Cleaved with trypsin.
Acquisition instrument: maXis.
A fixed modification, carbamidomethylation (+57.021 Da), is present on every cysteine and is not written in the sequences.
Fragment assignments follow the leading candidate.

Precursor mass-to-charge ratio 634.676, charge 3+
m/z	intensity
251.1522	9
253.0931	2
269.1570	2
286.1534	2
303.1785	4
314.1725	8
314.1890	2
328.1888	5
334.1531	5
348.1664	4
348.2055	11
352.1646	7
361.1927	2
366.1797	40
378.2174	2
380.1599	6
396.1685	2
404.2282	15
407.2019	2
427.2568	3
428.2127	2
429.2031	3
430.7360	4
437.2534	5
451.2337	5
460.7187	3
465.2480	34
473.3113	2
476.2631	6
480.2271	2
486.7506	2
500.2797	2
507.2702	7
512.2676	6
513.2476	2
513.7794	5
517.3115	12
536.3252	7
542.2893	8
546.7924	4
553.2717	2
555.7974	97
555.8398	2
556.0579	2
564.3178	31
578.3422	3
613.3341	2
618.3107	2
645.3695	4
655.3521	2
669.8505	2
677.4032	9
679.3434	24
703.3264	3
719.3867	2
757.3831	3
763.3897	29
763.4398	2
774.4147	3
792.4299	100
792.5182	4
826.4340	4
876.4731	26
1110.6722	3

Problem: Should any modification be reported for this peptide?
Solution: Negative.

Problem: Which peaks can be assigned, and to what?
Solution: 251.15 -> b2 | 253.09 -> int(HD) | 286.15 -> y2-NH3 | 303.18 -> y2 | 314.17 -> int(DVV) | 328.19 -> int(VLD) | 348.17 -> b3-H2O | 348.21 -> int(PHL) | 352.16 -> int(HDV) | 366.18 -> b3 | 427.26 -> int(DVVL) | 437.25 -> a4 | 451.23 -> int(HDVV) | 465.25 -> b4 | 476.26 -> int(PHLQ) | 507.27 -> y8^2 | 513.78 -> b9^2 | 536.33 -> a5 | 555.80 -> y9^2 | 564.32 -> b5 | 669.85 -> y11^2 | 677.40 -> b6 | 719.39 -> y12^2 | 763.39 -> y6 | 774.41 -> b7-H2O | 792.43 -> b7 | 826.43 -> y14^2 | 876.47 -> y7

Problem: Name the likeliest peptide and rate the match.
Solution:
1. IHDVVLDPHLQGFQQR [99%]

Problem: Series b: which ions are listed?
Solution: b2, b3, b4, b5, b6, b7 and b9.

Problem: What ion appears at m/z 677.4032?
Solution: The ion at m/z 677.4032 is b6, corresponding to the first 6 residues (IHDVVL), charge 1+.

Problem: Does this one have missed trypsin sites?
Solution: No missed cleavages.

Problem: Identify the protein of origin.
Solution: Methionine S-methyltransferase (MMT1, Q9MBC2), residues 72 to 87.